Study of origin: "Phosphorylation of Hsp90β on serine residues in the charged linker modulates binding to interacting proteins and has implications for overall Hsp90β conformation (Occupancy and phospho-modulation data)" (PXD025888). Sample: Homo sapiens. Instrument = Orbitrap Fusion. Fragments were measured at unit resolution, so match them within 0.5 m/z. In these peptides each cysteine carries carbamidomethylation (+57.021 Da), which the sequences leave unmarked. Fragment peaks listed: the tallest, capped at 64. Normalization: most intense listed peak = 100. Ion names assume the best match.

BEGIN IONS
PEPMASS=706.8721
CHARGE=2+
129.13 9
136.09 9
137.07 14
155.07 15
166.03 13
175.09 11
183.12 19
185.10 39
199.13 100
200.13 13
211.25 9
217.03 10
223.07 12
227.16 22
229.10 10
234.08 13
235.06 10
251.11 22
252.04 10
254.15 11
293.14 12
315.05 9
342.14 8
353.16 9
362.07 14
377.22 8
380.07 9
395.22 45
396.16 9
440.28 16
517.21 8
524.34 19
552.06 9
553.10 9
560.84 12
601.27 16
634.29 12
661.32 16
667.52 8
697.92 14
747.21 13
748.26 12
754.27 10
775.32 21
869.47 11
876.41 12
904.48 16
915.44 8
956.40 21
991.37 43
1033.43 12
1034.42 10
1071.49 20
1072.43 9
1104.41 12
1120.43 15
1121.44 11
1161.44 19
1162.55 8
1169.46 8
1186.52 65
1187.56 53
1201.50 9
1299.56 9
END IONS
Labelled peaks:
199.13  a2
1186.52  y11
1187.56  y11 M+1
227.16  b2
956.40  y9 or b9-NH3
1071.49  y10
440.28  y4
155.07  y1
697.92  prec-H2O²⁺
137.07  y1-H2O
869.47  y8
254.15  y2
754.27  y7
1072.43  y10 M+1
1299.56  y12
353.16  y3
342.14  b3
1169.46  y11-NH3
667.52  y6
Best hit: IIDDSDSNLSVVK(+8.01) - 75% or ILDDSDSNLSVVK(+8.01) - 25%
The I/L forms fit the peaks equally well.
Precursor neutral mass: 1411.730 Da